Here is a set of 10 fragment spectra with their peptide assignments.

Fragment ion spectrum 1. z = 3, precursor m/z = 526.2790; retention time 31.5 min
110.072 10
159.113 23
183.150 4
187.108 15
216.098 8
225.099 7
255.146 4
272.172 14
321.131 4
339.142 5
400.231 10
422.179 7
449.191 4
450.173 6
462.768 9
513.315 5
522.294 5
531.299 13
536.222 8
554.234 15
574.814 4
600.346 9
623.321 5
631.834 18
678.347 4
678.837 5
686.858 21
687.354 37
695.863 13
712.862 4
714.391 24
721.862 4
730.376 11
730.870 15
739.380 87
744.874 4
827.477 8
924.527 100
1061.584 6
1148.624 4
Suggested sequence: VSQNSHPINSLQPR, 0.99
Error: +2.2 ppm; Cleavages seen: 12 of 13; Source protein: Interleukin-12 receptor subunit beta-2 (IL12RB2, Q99665); Neutral mass: 1575.815 Da; Residues whose order the peaks leave open: P13-R14
Interpreted peaks:
H immonium	110.07
a(2)+	159.11
b(2)+	187.11
int(SQ)	216.10
int(SH)	225.10
y(2)-NH3+	255.15
y(2)+	272.17
int(NSH-H2O)	321.13
int(NSH)	339.14
y(3)+	400.23
y(8)++	462.77
y(4)+	513.32
y(9)-H2O++	522.29
y(9)++	531.30
y(10)++	574.81
y(5)+	600.35
y(11)-NH3++	623.32
y(11)++	631.83
y(12)-H2O++	686.86
y(12)-NH3++	687.35
y(12)++	695.86
y(6)+	714.39
y(13)-H2O++	730.38
y(13)-NH3++	730.87
y(13)++	739.38
y(7)+	827.48
y(8)+	924.53
y(9)+	1061.58
y(10)+	1148.62

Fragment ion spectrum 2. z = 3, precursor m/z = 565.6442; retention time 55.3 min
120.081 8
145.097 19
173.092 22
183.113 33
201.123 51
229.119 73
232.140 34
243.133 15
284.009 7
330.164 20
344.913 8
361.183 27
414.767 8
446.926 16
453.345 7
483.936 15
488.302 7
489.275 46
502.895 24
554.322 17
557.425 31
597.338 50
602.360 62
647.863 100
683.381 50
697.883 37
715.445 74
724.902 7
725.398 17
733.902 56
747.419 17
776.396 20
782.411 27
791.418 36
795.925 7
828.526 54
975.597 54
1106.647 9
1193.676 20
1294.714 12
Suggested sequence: LDTATSMFLLLKEGR, 0.99
Error: +2.0 ppm; Cleavages seen: 12 of 14; Source protein: Natural cytotoxicity triggering receptor 1 (NCR1, O76036); Neutral mass: 1693.911 Da; Residues whose order the peaks leave open: S6-M7, G14-R15
Interpreted peaks:
F immonium	120.08
int(TA-CO)	145.10
int(TA)	173.09
a(2)+	201.12
b(2)+	229.12
y(2)+	232.14
b(3)+	330.16
y(3)+	361.18
y(7)++	414.77
y(8)++	488.30
y(4)+	489.28
y(10)++	597.34
y(5)+	602.36
y(11)++	647.86
y(12)++	683.38
y(6)+	715.45
y(13)-H2O++	724.90
y(13)-NH3++	725.40
y(13)++	733.90
y(14)-H2O++	782.41
y(14)++	791.42
y(7)+	828.53
y(8)+	975.60
y(10)+	1193.68
y(11)+	1294.71

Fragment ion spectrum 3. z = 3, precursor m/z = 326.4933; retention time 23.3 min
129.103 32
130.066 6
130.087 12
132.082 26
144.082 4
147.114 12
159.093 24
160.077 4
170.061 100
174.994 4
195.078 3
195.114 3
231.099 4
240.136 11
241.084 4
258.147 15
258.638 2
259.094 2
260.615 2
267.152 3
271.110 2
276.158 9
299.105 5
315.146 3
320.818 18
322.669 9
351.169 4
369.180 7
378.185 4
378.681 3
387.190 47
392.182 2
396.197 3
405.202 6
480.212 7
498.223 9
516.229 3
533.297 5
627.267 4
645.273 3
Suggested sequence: WEEKEEK, 0.99
Error: +8.1 ppm; Cleavages seen: 5 of 6; Source protein: Indolethylamine N-methyltransferase (INMT, O95050); Neutral mass: 976.458 Da; Residues whose order the peaks leave open: none
Interpreted peaks:
y(1)-H2O+	129.10
y(1)-NH3+	130.09
y(1)+	147.11
W immonium	159.09
int(EE-CO)	231.10
int(EE-H2O)	241.08
y(2)-H2O+	258.15
y(4)-NH3++	258.64
int(EE)	259.09
y(4)++	267.15
y(2)+	276.16
prec-NH3+++	320.82
y(5)-H2O++	322.67
y(3)-H2O+	387.19
y(6)++	396.20
y(3)+	405.20
y(4)+	533.30

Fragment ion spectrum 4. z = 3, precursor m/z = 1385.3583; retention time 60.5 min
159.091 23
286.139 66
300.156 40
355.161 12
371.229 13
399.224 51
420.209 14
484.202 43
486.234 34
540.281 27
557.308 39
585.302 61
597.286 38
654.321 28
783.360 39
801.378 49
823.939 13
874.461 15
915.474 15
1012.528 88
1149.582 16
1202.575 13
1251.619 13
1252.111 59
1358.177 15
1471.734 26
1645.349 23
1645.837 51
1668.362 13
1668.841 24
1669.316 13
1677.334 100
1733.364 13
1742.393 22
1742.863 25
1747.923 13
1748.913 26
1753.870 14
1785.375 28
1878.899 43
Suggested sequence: VGELWSEPSNLLDLVVTEM(ox)YDTPTLSVHPGPEVISGEK, 0.90
Error: +1.9 ppm; Cleavages seen: 12 of 37; Source protein: Natural cytotoxicity triggering receptor 1 (NCR1, O76036); Neutral mass: 4153.053 Da; Residues whose order the peaks leave open: V1-E3, S6-E7, P8-L11, L12-V15, V16-D21, P23-V27, G30-I34, S35-K38
Interpreted peaks:
W immonium	159.09
b(3)+	286.14
int(GEL)	300.16
a(4)+	371.23
b(4)+	399.22
y(4)+	420.21
int(GELW)	486.23
a(5)+	557.31
b(5)+	585.30
b(6)-H2O+	654.32
b(7)-H2O+	783.36
b(7)+	801.38
y(16)++	823.94
y(17)++	874.46
y(9)+	915.47
y(10)+	1012.53
y(11)+	1149.58
y(23)++	1251.62
y(27)++	1471.73
y(31)-CH4SO++	1645.35
y(31)-CH4SO++ 13C	1645.84
y(31)-NH3++	1668.84
y(31)++	1677.33
y(32)-NH3++	1733.36
y(17)+	1747.92
y(17)+ 13C	1748.91
y(33)++	1785.38

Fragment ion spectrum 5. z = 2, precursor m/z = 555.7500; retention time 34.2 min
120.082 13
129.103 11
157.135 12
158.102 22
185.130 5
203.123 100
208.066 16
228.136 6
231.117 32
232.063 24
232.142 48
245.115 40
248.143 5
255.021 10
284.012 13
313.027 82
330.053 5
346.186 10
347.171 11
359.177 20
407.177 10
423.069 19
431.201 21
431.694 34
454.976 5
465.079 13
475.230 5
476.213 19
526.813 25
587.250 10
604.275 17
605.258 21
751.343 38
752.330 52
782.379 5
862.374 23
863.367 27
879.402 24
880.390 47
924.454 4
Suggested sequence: MVQFEEN(deam)GR, 0.99
Error: +3.9 ppm; Cleavages seen: 6 of 8; Source protein: T-complex protein 1 subunit gamma (CCT3, P49368); Neutral mass: 1109.485 Da; Residues whose order the peaks leave open: M1-V2, G8-R9
Interpreted peaks:
F immonium	120.08
a(2)+	203.12
int(VQ)	228.14
b(2)+	231.12
y(2)+	232.14
y(3)+	347.17
b(3)+	359.18
y(7)-H2O++	431.69
y(4)+	476.21
y(5)-H2O+	587.25
y(5)+	605.26
y(6)+	752.33
y(7)-H2O+	862.37
y(7)-NH3+	863.37
y(7)+	880.39

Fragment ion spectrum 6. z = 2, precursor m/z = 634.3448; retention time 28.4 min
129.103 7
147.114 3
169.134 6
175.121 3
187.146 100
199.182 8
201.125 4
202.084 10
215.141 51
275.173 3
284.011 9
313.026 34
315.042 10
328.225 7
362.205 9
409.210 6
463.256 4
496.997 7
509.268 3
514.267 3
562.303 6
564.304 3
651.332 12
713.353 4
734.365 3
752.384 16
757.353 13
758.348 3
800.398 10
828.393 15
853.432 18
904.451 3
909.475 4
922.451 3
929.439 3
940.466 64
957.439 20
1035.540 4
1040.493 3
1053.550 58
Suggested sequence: TIISTTSTTSQK, 0.99
Error: +6.6 ppm; Cleavages seen: 10 of 11; Source protein: Adhesion G protein-coupled receptor L2 (ADGRL2, O95490); Neutral mass: 1266.675 Da; Residues whose order the peaks leave open: T1-I2
Interpreted peaks:
y(1)-H2O+	129.10
y(1)+	147.11
a(2)+	187.15
int(IS)	201.13
b(2)+	215.14
y(2)+	275.17
b(3)+	328.23
y(3)+	362.21
y(4)+	463.26
y(5)+	564.30
y(6)+	651.33
y(7)+	752.38
y(8)+	853.43
y(9)-H2O+	922.45
y(9)+	940.47
y(10)-H2O+	1035.54
y(10)+	1053.55

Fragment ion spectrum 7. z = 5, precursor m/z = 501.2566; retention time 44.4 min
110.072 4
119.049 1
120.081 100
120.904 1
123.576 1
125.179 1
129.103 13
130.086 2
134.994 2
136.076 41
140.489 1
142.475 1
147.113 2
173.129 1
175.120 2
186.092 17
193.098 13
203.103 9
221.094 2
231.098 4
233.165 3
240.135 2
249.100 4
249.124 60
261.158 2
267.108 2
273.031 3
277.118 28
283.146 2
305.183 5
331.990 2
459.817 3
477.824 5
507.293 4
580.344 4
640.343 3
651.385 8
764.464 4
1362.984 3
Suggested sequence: FETEKNNGAGYFLEHLAFKGTK via the M+1 peak, 0.90
Cleavages seen: 6 of 21; Source protein: Cytochrome b-c1 complex subunit 1, mitochondrial (UQCRC1, P31930); Neutral mass: 2501.247 Da (M+1 peak); Residues whose order the peaks leave open: F1-E2, T3-H15, F18-K19, G20-T21
Interpreted peaks:
H immonium	110.07
F immonium	120.08
y(1)-H2O+	129.10
y(1)-NH3+	130.09
Y immonium	136.08
y(1)+	147.11
int(GY-CO)	193.10
int(ET-CO)	203.10
int(GY)	221.09
int(ET)	231.10
int(FL-CO)	233.17
int(EH-H2O)	249.10
a(2)+	249.12
int(FL)	261.16
int(EH)	267.11
b(2)+	277.12
y(3)+	305.18
y(5)+	580.34
y(6)+	651.39
y(7)+	764.46

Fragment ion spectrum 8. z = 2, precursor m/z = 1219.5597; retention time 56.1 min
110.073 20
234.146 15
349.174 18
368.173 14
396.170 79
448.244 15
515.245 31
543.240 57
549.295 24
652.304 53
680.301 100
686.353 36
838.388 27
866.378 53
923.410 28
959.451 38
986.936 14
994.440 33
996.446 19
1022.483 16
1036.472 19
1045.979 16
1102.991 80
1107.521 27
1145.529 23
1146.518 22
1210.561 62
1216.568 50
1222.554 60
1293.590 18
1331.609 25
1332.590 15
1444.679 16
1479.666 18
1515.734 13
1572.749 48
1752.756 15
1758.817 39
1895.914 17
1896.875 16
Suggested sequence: (pyro)-QFHFHWGAIDAWGSEHTVDSK, 0.99
Error: +7.1 ppm; Cleavages seen: 16 of 20; Source protein: Carbonic anhydrase 5B, mitochondrial (CA5B, Q9Y2D0); Neutral mass: 2437.105 Da; Residues whose order the peaks leave open: Q1-H3, G13-E15
Interpreted peaks:
H immonium	110.07
y(2)+	234.15
y(3)+	349.17
a(3)+	368.17
b(3)+	396.17
y(4)+	448.24
a(4)+	515.25
b(4)+	543.24
y(5)+	549.30
a(5)+	652.30
b(5)+	680.30
y(6)+	686.35
a(6)+	838.39
b(6)+	866.38
b(7)+	923.41
y(9)+	959.45
b(17)-H2O++	986.94
b(8)+	994.44
b(18)-H2O++	1036.47
b(19)++	1102.99
b(9)+	1107.52
y(10)+	1145.53
b(20)++	1146.52
prec-H2O++	1210.56
y(11)+	1216.57
b(10)+	1222.55
b(11)+	1293.59
y(12)+	1331.61
y(13)+	1444.68
b(12)+	1479.67
y(14)+	1515.73
y(15)+	1572.75
b(15)+	1752.76
y(16)+	1758.82

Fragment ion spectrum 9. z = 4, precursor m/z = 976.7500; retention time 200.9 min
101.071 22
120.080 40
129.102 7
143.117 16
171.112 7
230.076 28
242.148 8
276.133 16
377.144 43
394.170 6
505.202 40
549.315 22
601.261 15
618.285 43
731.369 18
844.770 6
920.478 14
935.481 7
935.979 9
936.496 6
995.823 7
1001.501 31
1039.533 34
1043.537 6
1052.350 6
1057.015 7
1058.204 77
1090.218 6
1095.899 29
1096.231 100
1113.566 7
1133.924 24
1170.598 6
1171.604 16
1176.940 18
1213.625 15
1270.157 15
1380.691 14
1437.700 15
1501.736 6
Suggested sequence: NDFQLIGIQDGYLSLLQDSGEVREDLRLPEGDLGK via the M+1 peak, 0.90
Cleavages seen: 14 of 34; Source protein: Eukaryotic translation initiation factor 5A-1 (EIF5A, P63241); Neutral mass: 3902.971 Da (M+1 peak); Residues whose order the peaks leave open: N1-D2, G7-I8, Q9-D10, G11-Y12, S14-L15, Q17-D18, S19-D25, L26-P29, E30-K35
Interpreted peaks:
Q immonium	101.07
F immonium	120.08
y(1)-H2O+	129.10
int(IG-CO)	143.12
int(IG)	171.11
b(2)+	230.08
int(QL)	242.15
int(FQ)	276.13
b(3)+	377.14
b(4)+	505.20
y(10)++	549.32
b(5)-NH3+	601.26
b(5)+	618.29
b(6)+	731.37
y(25)+++	920.48
y(17)++	935.48
y(17)++ 13C	935.98
y(27)+++	1001.50
y(19)++	1057.02
y(29)+++	1058.20
b(29)+++	1095.90
b(29)+++ 13C	1096.23
y(20)++	1113.57
y(22)++	1213.63
y(23)++	1270.16
y(27)++	1501.74

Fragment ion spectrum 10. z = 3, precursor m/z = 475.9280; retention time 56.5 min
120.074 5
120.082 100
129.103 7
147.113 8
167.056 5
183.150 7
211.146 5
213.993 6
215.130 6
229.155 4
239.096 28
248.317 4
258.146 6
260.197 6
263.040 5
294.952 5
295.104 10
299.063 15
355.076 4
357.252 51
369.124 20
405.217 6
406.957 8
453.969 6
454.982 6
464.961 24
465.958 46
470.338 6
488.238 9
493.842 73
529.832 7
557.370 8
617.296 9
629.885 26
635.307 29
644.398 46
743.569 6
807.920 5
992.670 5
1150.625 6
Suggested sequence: KETEFFSSLPLK, 0.99
Error: +4.9 ppm; Cleavages seen: 9 of 11; Source protein: Centrosomal protein of 162 kDa (CEP162, Q5TB80); Neutral mass: 1424.762 Da; Residues whose order the peaks leave open: K1-E2, T3-E4
Interpreted peaks:
F immonium	120.08
y(1)-H2O+	129.10
y(1)+	147.11
int(LP-CO)	183.15
int(LP)	211.15
b(2)+	258.15
y(2)+	260.20
y(3)+	357.25
y(4)+	470.34
b(4)+	488.24
y(5)+	557.37
b(5)-H2O+	617.30
b(5)+	635.31
y(6)+	644.40
y(10)-H2O+	1150.63

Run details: In terms of species, the sample is from Homo sapiens. Digestion: trypsin. Fragmented by HCD.